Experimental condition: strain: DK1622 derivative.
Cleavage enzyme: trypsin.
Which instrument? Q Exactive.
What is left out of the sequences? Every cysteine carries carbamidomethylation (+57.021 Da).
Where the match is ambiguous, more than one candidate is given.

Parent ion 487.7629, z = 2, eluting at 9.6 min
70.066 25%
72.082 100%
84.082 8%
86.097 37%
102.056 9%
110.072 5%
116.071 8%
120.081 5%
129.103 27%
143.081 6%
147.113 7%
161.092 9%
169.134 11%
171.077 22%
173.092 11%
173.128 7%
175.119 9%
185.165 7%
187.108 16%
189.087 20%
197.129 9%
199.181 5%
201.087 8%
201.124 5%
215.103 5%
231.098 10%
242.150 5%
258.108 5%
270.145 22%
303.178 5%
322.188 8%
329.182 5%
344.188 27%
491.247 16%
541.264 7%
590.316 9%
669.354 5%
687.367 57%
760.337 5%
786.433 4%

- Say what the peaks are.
  y1 147.113, y5 491.247, y6 590.316, y7 687.367, y7²⁺ 344.188, y8 786.433, b2 189.087, y1-H2O 129.103, y7-H2O 669.354, b2-H2O 171.077, b3-H2O 270.145, a2 161.092, internal VP-CO 169.134, internal TA 173.092, internal TV-CO 173.128, internal VP 197.129, internal TV 201.124, internal VGTA 329.182, internal PVGTAD 541.264, P immonium 70.066, V immonium 72.082, K-NH3 immonium 84.082

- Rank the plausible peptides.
  STVPVGTADK (confidence 99%)

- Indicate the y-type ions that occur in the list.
  y1, y5, y6, y7 and y8.